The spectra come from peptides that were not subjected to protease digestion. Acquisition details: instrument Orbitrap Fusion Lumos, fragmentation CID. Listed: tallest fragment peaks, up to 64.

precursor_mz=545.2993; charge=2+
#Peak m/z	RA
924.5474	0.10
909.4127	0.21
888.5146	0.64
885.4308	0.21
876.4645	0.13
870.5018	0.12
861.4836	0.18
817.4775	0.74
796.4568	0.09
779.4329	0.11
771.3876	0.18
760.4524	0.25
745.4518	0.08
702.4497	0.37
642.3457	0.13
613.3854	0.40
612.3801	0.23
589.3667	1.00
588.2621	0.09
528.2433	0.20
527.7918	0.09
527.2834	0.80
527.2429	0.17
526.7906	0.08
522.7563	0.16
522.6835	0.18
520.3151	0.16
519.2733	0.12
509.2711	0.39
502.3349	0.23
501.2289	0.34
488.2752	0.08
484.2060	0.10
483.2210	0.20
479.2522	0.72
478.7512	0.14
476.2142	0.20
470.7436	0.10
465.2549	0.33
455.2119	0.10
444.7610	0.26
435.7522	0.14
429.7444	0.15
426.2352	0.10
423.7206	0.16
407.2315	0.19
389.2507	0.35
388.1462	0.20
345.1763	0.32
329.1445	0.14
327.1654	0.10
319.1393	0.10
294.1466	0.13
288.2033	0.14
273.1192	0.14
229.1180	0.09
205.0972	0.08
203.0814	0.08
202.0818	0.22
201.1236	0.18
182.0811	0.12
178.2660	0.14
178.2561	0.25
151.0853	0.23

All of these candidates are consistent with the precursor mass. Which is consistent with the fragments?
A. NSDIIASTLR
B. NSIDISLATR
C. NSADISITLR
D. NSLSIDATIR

Best fit: C
Match counts for b and y ions: 6 for A, 4 for B, 14 for C and 6 for D.

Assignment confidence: 99%
Explained peaks:
- 288.20: y_2
- 389.25: y_3
- 502.33: y_4
- 589.37: y_5
- 702.45: y_6
- 817.48: y_7
- 888.51: y_8
- 444.76: y_8^2+
- 488.28: y_9^2+
- 202.08: b_2
- 273.12: b_3
- 388.15: b_4
- 501.23: b_5
- 588.26: b_6
- 870.50: y_8-H2O
- 435.75: y_8-H2O^2+
- 483.22: b_5-H2O
- 484.21: b_5-NH3